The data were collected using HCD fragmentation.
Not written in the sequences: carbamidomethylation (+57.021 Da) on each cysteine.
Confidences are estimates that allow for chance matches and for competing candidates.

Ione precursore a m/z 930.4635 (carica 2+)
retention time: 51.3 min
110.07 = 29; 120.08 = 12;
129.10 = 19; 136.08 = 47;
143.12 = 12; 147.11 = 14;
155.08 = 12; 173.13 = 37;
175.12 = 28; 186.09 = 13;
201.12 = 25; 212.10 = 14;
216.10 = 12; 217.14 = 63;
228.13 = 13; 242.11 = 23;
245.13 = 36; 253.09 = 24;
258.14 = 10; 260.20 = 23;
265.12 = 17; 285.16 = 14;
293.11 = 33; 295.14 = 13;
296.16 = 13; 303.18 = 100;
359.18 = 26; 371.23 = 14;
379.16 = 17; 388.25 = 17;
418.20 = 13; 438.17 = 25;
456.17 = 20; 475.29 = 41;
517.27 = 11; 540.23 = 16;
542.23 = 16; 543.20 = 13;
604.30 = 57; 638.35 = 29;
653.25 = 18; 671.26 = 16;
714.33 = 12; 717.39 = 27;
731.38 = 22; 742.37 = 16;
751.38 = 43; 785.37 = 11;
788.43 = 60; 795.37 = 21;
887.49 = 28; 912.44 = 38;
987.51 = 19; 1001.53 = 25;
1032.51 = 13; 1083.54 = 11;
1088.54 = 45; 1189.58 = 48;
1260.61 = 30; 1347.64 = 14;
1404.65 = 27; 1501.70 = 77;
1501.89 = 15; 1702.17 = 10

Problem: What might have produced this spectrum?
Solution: MLNPGSATSNVAISVDQR (90%)

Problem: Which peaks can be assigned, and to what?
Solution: y1 = 175.12 | y2 = 303.18 | y3 = 418.20 | y4 = 517.27 | y5 = 604.30 | y6 = 717.39 | y7 = 788.43 | y8 = 887.49 | y9 = 1001.53 | y15(2+) = 751.38 | b2 = 245.13 | b3 = 359.18 | a2 = 217.14 | internal GSA = 216.10 | internal PGS = 242.11 | internal NVA = 285.16 | internal VAIS = 371.23

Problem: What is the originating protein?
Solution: E3 ubiquitin-protein ligase TRIM22 (TRIM22, Q8IYM9), residues 304 to 321.

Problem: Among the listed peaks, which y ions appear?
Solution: y1, y2, y3, y4, y5, y6, y7, y8, y9 and y15.

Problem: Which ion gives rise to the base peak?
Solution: The annotation at m/z 303.18 is y2, which stands for the last 2 residues (QR), charge 1+.

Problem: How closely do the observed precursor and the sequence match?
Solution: The theoretical m/z is 930.4676, which gives an error of -4.4 ppm.